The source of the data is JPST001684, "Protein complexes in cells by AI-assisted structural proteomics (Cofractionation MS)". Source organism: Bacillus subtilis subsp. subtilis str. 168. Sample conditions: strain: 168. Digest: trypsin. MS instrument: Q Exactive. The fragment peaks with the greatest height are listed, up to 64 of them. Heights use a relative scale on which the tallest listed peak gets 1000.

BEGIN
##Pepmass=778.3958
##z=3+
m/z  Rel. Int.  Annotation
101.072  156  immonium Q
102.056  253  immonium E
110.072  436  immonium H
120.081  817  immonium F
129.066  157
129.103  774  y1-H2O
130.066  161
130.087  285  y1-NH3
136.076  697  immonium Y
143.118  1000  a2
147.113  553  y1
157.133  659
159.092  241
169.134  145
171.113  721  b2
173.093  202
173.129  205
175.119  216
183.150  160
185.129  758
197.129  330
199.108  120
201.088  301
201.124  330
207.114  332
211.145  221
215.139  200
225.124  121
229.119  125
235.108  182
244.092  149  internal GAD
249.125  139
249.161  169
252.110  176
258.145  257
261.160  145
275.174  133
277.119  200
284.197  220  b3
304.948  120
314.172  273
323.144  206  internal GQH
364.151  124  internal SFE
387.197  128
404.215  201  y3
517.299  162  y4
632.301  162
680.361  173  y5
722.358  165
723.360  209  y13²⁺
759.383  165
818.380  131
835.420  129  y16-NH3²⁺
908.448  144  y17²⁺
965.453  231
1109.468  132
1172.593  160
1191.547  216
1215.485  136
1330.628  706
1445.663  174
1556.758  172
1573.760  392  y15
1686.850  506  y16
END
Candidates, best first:
* GILSFELGADGTGGQHLYLNE[Methyl]K, 70%
Observed mass: 2332.166 Da